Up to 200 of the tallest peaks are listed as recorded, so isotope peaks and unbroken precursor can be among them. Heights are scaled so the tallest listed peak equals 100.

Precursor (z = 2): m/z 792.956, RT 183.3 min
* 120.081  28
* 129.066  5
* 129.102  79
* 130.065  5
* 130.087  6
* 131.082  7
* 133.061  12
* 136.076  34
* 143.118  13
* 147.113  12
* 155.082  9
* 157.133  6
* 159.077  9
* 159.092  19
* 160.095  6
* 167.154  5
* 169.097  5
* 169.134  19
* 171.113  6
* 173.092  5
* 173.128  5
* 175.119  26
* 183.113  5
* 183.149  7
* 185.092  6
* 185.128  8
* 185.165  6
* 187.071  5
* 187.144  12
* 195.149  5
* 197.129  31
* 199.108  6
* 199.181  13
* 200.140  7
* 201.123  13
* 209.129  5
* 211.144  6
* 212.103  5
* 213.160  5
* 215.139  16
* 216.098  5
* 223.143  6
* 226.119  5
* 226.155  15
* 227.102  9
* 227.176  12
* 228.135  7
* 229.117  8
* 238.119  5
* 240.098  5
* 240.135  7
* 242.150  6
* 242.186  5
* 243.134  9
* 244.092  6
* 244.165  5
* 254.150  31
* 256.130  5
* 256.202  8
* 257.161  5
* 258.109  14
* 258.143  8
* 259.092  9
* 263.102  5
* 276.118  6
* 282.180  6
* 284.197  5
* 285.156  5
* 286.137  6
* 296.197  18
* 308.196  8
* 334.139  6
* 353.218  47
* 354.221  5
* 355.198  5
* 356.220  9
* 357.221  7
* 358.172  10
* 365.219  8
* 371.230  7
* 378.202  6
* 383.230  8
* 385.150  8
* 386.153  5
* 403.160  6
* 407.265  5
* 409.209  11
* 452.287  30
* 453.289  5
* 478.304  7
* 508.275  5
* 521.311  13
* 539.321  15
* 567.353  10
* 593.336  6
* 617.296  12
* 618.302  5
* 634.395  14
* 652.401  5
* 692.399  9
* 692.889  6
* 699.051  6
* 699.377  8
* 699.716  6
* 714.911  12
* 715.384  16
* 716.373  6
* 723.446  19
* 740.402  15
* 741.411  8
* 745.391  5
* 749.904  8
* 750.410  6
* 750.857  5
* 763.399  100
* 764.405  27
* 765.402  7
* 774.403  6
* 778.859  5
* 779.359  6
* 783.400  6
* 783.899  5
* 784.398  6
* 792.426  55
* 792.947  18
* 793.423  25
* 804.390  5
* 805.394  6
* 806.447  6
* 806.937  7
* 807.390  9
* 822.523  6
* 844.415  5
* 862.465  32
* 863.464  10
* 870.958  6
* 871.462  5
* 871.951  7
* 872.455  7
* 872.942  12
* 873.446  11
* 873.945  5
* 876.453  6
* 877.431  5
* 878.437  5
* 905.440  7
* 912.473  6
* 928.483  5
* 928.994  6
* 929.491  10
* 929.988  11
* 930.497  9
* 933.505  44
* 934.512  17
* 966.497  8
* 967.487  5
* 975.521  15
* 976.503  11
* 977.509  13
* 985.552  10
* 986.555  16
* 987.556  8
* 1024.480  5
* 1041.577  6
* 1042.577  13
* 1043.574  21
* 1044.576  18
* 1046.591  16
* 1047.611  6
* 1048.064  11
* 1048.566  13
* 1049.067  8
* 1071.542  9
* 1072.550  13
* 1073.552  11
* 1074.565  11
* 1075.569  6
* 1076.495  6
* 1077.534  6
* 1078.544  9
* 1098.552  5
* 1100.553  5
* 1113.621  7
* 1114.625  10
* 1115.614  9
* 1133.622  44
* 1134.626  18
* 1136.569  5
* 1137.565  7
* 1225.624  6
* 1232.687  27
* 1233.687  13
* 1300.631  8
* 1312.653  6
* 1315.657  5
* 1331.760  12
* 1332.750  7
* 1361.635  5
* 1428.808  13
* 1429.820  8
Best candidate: (+57.02)-VPVVSIAVPGSVFEK [high]
Calculated monoisotopic mass: 1583.8923 Da; Bond coverage: 9 of 14; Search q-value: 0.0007; Order taken from the database: P9-E14
Peak annotations:
* 147.113 = y1
* 763.399 = y7
* 862.465 = y8
* 933.505 = y9
* 1046.591 = y10
* 1133.622 = y11
* 1232.687 = y12
* 1331.760 = y13
* 1428.808 = y14
* 714.911 = y14 2+
* 254.150 = b2
* 353.218 = b3
* 452.287 = b4
* 539.321 = b5
* 652.401 = b6
* 723.446 = b7
* 130.087 = y1-NH3
* 258.143 = y2-H2O
* 745.391 = y7-H2O
* 1115.614 = y11-H2O
* 521.311 = b5-H2O
* 634.395 = b6-H2O
* 129.102 = a1
* 226.155 = a2
* 143.118 = internal AV-CO
* 155.082 = internal PG
* 157.133 = internal IA-CO
* 169.134 = internal PV-CO
* 171.113 = internal AV
* 173.128 = internal SI-CO
* 183.113 = internal SI-H2O
* 185.128 = internal IA
* 197.129 = internal PV
* 201.123 = internal SI
* 284.197 = internal IAV
* 296.197 = internal PVV
* 371.230 = internal VSIA
* 383.230 = internal PVVS
* 567.353 = internal PVVSIA
* 617.296 = internal PGSVFE
* 120.081 = imm. F
* 354.221 = b3 M+1
* 453.289 = b4 M+1
* 618.302 = internal PGSVFE M+1
* 764.405 = y7 M+1
* 765.402 = y7 M+2
* 863.464 = y8 M+1
* 934.512 = y9 M+1
* 1134.626 = y11 M+1
* 1233.687 = y12 M+1
* 1429.820 = y14 M+1

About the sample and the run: Digested with trypsin. Spectra were recorded on Q Exactive using HCD fragmentation.